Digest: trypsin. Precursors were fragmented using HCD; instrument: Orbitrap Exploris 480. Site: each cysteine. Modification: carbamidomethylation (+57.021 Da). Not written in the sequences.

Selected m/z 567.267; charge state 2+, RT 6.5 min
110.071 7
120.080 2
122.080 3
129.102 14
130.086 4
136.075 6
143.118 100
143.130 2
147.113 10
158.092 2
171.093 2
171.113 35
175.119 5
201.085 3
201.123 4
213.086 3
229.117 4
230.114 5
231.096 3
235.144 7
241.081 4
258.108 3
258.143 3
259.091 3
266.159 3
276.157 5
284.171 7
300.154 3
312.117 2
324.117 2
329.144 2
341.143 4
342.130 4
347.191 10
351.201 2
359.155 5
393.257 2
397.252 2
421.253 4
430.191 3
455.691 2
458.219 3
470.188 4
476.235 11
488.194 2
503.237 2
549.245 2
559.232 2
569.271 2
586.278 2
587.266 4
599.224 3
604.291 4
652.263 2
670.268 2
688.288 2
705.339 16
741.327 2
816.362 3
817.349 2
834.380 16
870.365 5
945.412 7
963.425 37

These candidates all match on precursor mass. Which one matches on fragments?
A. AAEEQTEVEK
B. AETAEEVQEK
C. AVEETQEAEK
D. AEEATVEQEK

Chosen: C (AVEETQEAEK). Tally of matched b and y ions: 2 for A, 3 for B, 10 for C and 3 for D.

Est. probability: 99%
Assigned peaks:
129.102,y1-H2O+
130.086,y1-NH3+
143.118,a2+
147.113,y1+
171.113,b2+
201.085,internal-EA
201.123,internal-VE-CO
213.086,internal-ET-H2O
229.117,internal-VE
230.114,internal-TQ
231.096,internal-ET
241.081,internal-EE-H2O
258.108,internal-QE
258.143,y2-H2O+
259.091,internal-EE
276.157,y2+
300.154,b3+
329.144,internal-QEA
341.143,internal-ETQ-H2O
347.191,y3+
359.155,internal-ETQ
430.191,internal-TQEA
458.219,y4-H2O+
476.235,y4+
488.194,internal-EETQ
586.278,y5-H2O+
587.266,y5-NH3+
604.291,y5+
705.339,y6+
816.362,y7-H2O+
817.349,y7-NH3+
834.380,y7+
945.412,y8-H2O+
963.425,y8+